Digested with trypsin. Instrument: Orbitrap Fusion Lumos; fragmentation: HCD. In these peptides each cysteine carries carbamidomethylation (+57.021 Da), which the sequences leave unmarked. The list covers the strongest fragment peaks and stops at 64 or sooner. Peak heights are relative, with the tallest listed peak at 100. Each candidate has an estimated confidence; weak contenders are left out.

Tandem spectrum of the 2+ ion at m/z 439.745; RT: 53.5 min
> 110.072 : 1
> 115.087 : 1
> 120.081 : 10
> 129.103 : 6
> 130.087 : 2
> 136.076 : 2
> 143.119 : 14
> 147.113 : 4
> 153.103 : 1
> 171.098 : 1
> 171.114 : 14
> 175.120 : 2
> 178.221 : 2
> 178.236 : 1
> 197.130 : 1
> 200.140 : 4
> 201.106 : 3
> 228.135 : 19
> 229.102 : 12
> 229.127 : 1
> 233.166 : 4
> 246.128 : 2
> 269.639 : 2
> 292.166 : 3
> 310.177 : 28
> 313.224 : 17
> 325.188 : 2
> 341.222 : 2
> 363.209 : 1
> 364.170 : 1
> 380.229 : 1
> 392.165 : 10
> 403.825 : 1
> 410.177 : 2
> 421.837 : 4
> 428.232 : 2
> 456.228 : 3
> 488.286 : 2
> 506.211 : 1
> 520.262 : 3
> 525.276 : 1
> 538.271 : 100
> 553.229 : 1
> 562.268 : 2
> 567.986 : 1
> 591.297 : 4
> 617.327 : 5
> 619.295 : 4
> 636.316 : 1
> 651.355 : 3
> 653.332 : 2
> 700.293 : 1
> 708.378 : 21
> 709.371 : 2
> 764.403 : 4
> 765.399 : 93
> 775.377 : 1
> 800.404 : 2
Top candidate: LGGIPMYK
Match confidence: high, 99%
Mods: none; Molecular formula: C41H67N9O10S; Calculated mass: 877.4732 Da; Explained intensity: 82%; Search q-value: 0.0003; Measured neutral mass: 877.475 Da; Order not shown by the fragments: P5-M6
Fragment annotation:
m/z 129.10: y1-H2O
m/z 130.09: y1-NH3
m/z 136.08: imm Y
m/z 143.12: a2
m/z 147.11: y1
m/z 153.10: b2-H2O
m/z 171.11: b2
m/z 200.14: a3
m/z 201.11: internal PM-CO
m/z 228.14: b3
m/z 229.10: internal PM
m/z 269.64: y4++
m/z 292.17: y2-H2O
m/z 310.18: y2
m/z 313.22: a4
m/z 325.19: internal GGIP
m/z 341.22: b4
m/z 392.17: internal PMY
m/z 520.26: y4-H2O
m/z 538.27: y4
m/z 651.36: y5
m/z 708.38: y6
m/z 765.40: y7